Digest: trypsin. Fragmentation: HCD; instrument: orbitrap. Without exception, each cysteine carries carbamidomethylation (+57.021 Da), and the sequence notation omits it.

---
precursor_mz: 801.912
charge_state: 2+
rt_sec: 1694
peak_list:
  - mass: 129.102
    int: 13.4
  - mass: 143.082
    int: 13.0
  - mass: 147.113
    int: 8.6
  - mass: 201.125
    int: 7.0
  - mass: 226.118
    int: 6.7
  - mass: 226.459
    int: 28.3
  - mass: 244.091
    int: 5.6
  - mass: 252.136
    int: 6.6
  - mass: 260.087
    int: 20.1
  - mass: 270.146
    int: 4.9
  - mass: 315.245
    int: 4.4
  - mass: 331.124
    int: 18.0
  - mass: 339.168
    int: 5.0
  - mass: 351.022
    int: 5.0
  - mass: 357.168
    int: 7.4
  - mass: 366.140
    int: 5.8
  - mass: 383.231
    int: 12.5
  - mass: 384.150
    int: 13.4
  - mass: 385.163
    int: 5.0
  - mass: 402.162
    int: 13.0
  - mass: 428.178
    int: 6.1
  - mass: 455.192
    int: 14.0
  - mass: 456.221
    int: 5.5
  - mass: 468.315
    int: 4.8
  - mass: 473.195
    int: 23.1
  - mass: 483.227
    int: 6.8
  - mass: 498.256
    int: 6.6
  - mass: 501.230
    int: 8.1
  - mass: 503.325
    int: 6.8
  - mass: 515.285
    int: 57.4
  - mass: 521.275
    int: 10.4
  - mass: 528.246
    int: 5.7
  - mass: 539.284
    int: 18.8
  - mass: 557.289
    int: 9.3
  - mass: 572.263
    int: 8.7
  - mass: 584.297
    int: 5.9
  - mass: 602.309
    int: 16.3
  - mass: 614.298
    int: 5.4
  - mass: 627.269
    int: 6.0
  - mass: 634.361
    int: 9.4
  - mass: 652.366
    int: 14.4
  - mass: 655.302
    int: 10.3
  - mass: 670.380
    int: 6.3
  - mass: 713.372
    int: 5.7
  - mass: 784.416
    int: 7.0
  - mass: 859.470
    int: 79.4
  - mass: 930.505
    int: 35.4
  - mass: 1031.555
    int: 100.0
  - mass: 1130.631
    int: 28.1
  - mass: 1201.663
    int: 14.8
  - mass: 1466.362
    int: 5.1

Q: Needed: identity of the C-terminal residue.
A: Lysine [K].

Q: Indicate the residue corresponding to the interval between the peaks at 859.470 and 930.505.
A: Subtraction gives 71.035, which matches the residue mass of alanine (A) (71.037).

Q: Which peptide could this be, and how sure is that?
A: AASGDAVTAPMQGTVVK, confident, 99%

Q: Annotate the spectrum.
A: 147.113 y1, 503.325 y5, 859.470 y8, 930.505 y9, 1031.555 y10, 1130.631 y11, 1201.663 y12, 143.082 b2, 402.162 b5, 473.195 b6, 572.263 b7, 129.102 y1-H2O, 384.150 b5-H2O, 455.192 b6-H2O, 655.302 b8-H2O, 201.125 int. VT, 244.091 int. GDA, 252.136 int. TAP-H2O, 260.087 int. SGD, 270.146 int. TAP, 331.124 int. ASGD, 614.298 int. PMQGTV

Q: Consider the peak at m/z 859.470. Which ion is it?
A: For m/z 859.470, the assignment is y8: the last 8 residues (PMQGTVVK), charge 1+.

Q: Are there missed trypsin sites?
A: Count: 0.

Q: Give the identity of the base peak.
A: The peak at m/z 1031.555 comes from y10, that is, the last 10 residues (TAPMQGTVVK), charge 1+.

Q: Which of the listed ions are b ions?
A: b2, b5, b6 and b7.